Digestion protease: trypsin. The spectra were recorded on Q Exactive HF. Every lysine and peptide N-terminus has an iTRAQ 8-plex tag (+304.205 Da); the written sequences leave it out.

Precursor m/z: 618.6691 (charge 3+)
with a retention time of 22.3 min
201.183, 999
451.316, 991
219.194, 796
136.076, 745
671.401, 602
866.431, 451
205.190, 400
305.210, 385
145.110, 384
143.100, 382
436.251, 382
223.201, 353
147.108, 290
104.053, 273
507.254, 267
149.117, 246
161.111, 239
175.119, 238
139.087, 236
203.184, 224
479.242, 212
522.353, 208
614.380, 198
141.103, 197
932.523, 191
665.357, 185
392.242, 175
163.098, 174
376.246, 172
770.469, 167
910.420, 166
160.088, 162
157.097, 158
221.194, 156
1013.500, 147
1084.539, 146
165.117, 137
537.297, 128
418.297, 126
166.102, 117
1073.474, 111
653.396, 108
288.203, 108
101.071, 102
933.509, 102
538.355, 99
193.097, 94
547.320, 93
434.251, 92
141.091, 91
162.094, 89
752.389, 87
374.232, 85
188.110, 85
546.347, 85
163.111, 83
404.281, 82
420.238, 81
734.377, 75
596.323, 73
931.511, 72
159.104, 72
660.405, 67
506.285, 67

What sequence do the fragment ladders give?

Neutral precursor mass: 1852.985 Da, from m/z 618.6691 at charge 3+.

Series: y; read from: C-terminus; start: water plus a proton (19.018):
y1 451.316: +432.298 = K(+304.21)
y2 614.380: +163.064 = Y
y3 671.401: +57.021 = G
y4 770.469: +99.068 = V
MH+ exceeds the last y ion by 1083.52, corresponding to an unresolved gap

For the b series, read from the N-terminus and start from a proton (1.007):
b1 436.251: +435.244 = M with the terminal +304.21
b2 537.297: +101.046 = T
b3 665.357: +128.060 = Q
b4 752.389: +87.032 = S
b5 866.431: +114.042 = N
b6 1013.500: +147.069 = F
b7 1084.539: +71.039 = A

Record: peptide MTQSNFAVGYK, matched; mass 1852.997 Da, calculated.

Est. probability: 99%
Peaks accounted for: {"Imm-Q": 101.071, "Imm-M": 104.053, "Imm-Y": 136.076, "whole tag": 305.210, "b1": 436.251, "y1": 451.316, "b2": 537.297, "y2": 614.380, "b3": 665.357, "y3": 671.401, "b4-H2O": 734.377, "b4": 752.389, "y4": 770.469, "b5": 866.431, "b6": 1013.500, "b7": 1084.539}